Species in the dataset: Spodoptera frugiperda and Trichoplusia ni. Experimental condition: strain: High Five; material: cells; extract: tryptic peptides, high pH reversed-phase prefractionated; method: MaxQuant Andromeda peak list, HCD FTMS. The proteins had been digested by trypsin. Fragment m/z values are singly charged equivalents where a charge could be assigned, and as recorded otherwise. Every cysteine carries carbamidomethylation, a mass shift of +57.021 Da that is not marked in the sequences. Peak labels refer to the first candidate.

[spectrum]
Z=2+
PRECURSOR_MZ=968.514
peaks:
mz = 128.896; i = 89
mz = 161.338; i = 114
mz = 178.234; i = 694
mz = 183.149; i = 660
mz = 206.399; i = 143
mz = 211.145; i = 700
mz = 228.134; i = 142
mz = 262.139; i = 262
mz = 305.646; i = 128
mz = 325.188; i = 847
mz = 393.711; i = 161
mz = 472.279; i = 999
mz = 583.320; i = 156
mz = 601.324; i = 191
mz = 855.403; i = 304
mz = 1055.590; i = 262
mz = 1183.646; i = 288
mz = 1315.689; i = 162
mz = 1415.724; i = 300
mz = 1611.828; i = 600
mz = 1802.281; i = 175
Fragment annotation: a2 at 183.15, b2 at 211.15, internal LN at 228.13, y2 at 262.14, b3 at 325.19, y4 at 472.28, y5-H2O at 583.32, y5 at 601.32, y9 at 1055.59, y10 at 1183.65, y12 at 1415.72, y14 at 1611.83
Top candidate: PLNPVTMQVQNIEPLDK [0.99]
Mods: none
Elemental formula: C85H142N22O27S
Monoisotopic mass: 1935.0135 Da
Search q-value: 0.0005
Species: Trichoplusia ni
Order not shown by the fragments: P1-L2, P4-V5, T6-M7, V9-I12, P14-L15, D16-K17